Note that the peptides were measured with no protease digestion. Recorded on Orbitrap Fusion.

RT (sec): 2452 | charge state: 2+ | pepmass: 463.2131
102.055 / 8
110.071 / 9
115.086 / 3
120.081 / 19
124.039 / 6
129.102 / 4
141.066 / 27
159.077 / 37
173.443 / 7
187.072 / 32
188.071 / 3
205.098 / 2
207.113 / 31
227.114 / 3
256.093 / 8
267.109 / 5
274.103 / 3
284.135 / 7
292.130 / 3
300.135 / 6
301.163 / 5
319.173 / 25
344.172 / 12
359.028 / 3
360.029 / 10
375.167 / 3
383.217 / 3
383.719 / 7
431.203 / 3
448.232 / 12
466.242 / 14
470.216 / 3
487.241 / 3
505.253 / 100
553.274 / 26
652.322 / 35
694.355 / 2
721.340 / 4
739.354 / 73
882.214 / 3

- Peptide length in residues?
  Number of residues: 8.

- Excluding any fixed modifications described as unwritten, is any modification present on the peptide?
  No, none to report.

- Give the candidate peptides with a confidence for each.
  GESFGSRW
Match confidence: 99%

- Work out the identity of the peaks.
  102.055 is immonium E | 120.081 is immonium F | 159.077 is a2 | 187.072 is b2 | 205.098 is y1 | 256.093 is b3-H2O | 274.103 is b3 | 292.130 is int. SFG | 301.163 is int. GSR | 344.172 is y2-NH3 | 431.203 is y3-NH3 | 448.232 is y3 | 487.241 is y4-H2O | 505.253 is y4 | 652.322 is y5 | 739.354 is y6

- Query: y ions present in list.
  y1, y3, y4, y5 and y6.

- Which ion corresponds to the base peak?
  Ion y4 is the peak at m/z 505.253: the last 4 residues (GSRW), charge 1+.

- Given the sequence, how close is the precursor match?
  The calculated m/z comes out at 463.2118, for an error of +2.9 ppm.